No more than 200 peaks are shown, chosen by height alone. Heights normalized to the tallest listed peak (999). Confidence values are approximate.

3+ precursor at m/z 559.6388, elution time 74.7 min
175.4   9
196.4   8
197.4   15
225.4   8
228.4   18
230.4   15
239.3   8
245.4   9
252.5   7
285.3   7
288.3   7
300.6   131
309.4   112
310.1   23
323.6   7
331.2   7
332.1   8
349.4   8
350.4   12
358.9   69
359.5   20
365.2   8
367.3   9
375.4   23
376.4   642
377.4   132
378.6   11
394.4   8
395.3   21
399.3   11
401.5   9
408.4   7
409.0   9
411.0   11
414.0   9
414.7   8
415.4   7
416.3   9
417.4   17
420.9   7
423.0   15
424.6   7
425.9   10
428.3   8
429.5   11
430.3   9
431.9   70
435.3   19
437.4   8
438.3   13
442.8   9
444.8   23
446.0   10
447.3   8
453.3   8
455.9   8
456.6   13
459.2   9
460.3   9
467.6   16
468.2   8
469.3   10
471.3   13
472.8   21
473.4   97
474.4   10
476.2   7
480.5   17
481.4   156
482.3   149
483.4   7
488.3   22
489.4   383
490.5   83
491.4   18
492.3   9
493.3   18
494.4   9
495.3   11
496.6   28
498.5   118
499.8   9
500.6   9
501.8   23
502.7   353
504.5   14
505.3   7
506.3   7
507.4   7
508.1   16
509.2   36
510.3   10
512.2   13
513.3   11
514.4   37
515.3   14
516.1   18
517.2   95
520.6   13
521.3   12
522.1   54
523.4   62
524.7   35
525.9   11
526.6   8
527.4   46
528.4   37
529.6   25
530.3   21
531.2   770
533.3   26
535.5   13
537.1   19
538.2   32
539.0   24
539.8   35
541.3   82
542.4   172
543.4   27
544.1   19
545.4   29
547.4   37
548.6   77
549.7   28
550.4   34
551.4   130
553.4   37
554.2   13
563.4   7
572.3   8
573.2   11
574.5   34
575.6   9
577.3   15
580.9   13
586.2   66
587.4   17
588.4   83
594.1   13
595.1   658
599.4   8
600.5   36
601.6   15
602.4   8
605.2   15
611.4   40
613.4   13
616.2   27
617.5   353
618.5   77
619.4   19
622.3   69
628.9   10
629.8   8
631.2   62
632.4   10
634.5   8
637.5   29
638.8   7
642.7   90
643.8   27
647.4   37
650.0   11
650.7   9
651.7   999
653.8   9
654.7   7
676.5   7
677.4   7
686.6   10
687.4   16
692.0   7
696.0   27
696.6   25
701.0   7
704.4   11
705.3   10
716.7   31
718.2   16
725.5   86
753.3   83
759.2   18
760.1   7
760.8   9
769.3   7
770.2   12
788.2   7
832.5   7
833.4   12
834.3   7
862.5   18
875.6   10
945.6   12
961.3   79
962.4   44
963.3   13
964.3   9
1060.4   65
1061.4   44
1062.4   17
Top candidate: M[Oxidation]MRPVSDQVQIK[TMT6plex] [likely, 65%]; alternatively MM[Oxidation]RPVSDQVQIK[TMT6plex] [unlikely, 35%]
The fragments leave the site open.
Protein match: PAT complex subunit CCDC47 (Ccdc47, Q9D024)
Observed mass: 1675.895 Da
What each peak is under the best match: y3^2 309.4, y1 376.4, y1 M+1 377.4, b8^2 481.4, y2 489.4, y2 M+1 490.5, b9^2 531.2, b10^2 595.1, y3-17 600.5, y3-17 M+1 601.6, y3 617.5, y3 M+1 618.5, b5 631.2, b5 M+1 632.4, b11-18^2 or b11-17^2 642.7, b11^2 651.7, y4 716.7, b8 961.3, b8 M+1 962.4

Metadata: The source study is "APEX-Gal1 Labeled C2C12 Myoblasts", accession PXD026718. Sample species: Mus musculus. Conditions of this sample: strain: C2C12; material: myoblast cells; treatment: APEX-galectin-1 proximity labeling; extract: streptavidin enrichment of biotinylated proteins. Peptides were generated by digestion with trypsin. The mass spectrometer used was Orbitrap Fusion, with CID as the fragmentation method. Expect fragment mass errors of up to 0.5 m/z.